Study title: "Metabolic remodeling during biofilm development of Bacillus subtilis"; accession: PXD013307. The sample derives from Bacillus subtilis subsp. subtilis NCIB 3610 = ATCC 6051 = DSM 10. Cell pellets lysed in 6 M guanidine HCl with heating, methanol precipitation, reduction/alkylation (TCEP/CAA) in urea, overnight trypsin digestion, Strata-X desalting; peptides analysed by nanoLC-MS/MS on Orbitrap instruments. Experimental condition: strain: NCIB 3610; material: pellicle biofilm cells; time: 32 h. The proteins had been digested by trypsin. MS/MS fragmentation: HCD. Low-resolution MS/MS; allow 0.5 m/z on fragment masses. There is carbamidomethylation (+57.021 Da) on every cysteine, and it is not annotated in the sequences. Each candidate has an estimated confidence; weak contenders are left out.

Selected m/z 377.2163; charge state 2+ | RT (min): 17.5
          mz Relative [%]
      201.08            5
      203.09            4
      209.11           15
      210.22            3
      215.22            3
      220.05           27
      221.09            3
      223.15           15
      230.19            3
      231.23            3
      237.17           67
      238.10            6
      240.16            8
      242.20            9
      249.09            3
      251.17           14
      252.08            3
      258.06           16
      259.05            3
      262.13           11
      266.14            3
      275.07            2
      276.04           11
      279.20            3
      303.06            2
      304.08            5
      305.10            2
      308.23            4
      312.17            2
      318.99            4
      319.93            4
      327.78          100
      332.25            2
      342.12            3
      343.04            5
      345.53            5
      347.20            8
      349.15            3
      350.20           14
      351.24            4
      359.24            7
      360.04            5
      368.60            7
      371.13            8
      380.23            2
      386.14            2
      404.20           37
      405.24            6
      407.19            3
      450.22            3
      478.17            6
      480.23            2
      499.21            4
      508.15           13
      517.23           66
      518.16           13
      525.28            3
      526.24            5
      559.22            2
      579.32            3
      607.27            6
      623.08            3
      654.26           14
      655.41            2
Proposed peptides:
1. VHIGAEK | 99%
Modified residues: none | Calculated monoisotopic mass: 752.4181 Da | Precursor error: -0.1 ppm | Backbone bonds with an ion: 6 of 6 | Residues whose order the peaks leave open: none
Identified fragments:
y2	276.04
y3	347.20
y4	404.20
y5	517.23
y6	654.26
y6^2	327.78
b2	237.17
b3	350.20
b4	407.19
b5	478.17
b6	607.27
y2-18	258.06
y4-18	386.14
y5-18	499.21
b2-17	220.05
b3-18	332.25
a2	209.11
b3 iso1	351.24
y4 iso1	405.24
y5 iso1	518.16
y6 iso1	655.41